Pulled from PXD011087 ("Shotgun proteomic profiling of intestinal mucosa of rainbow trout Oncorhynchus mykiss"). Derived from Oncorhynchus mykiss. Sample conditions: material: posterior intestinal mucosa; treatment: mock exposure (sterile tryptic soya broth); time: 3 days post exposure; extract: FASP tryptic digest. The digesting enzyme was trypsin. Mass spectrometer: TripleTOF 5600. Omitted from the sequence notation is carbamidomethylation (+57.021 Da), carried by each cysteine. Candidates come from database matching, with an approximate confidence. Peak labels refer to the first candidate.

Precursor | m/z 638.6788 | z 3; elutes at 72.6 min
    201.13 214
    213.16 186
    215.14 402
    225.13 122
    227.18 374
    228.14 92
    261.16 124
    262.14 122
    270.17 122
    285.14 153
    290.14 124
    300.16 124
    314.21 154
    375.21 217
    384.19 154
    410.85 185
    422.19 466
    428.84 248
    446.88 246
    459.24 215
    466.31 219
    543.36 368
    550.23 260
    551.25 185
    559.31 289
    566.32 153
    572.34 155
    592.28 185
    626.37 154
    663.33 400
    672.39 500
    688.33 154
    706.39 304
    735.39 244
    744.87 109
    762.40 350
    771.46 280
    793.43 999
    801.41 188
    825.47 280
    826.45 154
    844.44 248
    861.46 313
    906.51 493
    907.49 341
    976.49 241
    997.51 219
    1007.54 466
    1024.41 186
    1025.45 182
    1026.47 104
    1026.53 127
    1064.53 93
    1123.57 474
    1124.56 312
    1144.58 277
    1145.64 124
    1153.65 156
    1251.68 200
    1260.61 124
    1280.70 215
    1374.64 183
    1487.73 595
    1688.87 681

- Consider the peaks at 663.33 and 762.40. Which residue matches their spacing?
  The spacing of 99.07 matches valine (V), whose residue mass is 99.07.

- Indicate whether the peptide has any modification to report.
  No.

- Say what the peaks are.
  422.19 is y3, 550.23 is y4, 663.33 is y5, 762.40 is y6, 861.46 is y7, 976.49 is y8, 1123.57 is y9, 1260.61 is y10, 1374.64 is y12, 1487.73 is y13, 844.44 is y15²⁺, 227.18 is b2, 314.21 is b3, 626.37 is b12²⁺, 735.39 is y13-H2O²⁺

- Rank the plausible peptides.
  LLSLLGGHFDVVLQSCR [secure]